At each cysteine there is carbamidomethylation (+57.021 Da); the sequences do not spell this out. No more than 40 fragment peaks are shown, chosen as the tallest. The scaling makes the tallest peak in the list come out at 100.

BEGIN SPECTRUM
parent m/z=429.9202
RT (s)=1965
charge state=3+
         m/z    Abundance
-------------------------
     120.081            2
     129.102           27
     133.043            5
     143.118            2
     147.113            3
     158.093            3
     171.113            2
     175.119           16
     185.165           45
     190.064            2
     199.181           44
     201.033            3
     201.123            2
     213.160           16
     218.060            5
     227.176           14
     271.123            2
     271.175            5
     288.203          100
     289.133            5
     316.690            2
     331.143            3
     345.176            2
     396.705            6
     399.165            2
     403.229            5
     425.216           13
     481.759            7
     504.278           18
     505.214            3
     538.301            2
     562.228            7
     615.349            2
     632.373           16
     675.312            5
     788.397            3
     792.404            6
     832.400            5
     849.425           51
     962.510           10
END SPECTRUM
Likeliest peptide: VLLIGCKTDLR, probability 0.99
PTMs: only the fixed ones
Theoretical neutral mass: 1286.7380 Da
Error: +0.6 ppm
Share of listed intensity explained: 88%
Explained peaks: 175.12 y1 | 288.20 y2 | 403.23 y3 | 504.28 y4 | 632.37 y5 | 316.69 y5^2 | 792.40 y6 | 396.71 y6^2 | 849.43 y7 | 425.22 y7^2 | 962.51 y8 | 481.76 y8^2 | 538.30 y9^2 | 213.16 b2 | 158.09 y1-17 | 271.18 y2-17 | 615.35 y5-17 | 832.40 y7-17 | 185.17 a2 | 143.12 internal IG-28 | 171.11 internal IG | 190.06 internal GC-28 | 199.18 internal LL-28 | 218.06 internal GC | 227.18 internal LL | 289.13 internal CK | 331.14 internal IGC | 345.18 internal KTD | 133.04 immonium C(cam)

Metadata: Experimental condition: run type: standard. Acquired with HCD fragmentation. No biological sample was used; the peptides were synthesised.